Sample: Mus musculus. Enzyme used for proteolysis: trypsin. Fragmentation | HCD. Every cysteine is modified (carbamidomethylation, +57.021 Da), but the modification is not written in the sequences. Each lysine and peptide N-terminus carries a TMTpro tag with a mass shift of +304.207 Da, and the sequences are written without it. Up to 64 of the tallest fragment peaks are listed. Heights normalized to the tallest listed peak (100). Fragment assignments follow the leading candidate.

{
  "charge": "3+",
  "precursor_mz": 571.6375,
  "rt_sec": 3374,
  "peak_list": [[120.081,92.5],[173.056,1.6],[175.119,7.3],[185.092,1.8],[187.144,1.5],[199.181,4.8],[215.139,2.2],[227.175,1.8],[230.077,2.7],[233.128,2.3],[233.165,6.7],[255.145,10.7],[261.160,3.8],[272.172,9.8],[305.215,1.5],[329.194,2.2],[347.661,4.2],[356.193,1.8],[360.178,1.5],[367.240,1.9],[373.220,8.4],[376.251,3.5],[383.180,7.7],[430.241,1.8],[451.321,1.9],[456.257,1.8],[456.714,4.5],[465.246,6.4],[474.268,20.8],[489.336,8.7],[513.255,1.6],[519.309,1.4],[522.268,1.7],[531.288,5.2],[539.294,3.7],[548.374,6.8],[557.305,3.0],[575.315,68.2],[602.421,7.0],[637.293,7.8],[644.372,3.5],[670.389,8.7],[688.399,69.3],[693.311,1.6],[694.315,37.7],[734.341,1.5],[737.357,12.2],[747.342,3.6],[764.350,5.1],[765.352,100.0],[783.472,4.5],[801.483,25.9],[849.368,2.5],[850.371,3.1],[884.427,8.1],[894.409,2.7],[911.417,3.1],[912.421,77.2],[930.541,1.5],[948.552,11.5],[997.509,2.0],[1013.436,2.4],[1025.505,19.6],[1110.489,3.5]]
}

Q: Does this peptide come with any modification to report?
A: No, none to report.

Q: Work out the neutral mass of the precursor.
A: Mass (neutral) 1711.891 Da, computed as (m/z − 1.00728) × 3.

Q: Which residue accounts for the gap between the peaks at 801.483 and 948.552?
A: For a gap of 147.069, the match is phenylalanine (F), with residue mass 147.068.

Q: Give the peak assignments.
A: 175.12 = y1; 272.17 = y2; 373.22 = y3; 474.27 = y4; 575.32 = y5; 688.40 = y6; 801.48 = y7; 948.55 = y8; 465.25 = b1; 522.27 = b2; 637.29 = b3; 694.32 = b4; 765.35 = b5; 912.42 = b6; 1025.51 = b7; 255.15 = y2-NH3; 356.19 = y3-NH3; 456.26 = y4-H2O; 557.31 = y5-H2O; 670.39 = y6-H2O; 783.47 = y7-H2O; 930.54 = y8-H2O; 747.34 = b5-H2O; 894.41 = b6-H2O; 737.36 = a5; 884.43 = a6; 997.51 = a7; 173.06 = int(GD); 187.14 = int(LT-CO); 199.18 = int(LL-CO); 215.14 = int(LT); 227.18 = int(LL); 230.08 = int(GDG); 233.17 = int(FL-CO); 261.16 = int(FL); 120.08 = imm(F); 305.22 = tag ion

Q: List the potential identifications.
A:
- CGDGAFLLTTTPR [99%]

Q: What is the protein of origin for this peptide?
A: Paraspeckle component 1 (Pspc1, Q8R326), residues 215 to 227.

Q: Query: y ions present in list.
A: y1, y2, y3, y4, y5, y6, y7 and y8.

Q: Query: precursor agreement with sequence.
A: The computed m/z is 571.6369; the error is therefore +1.1 ppm.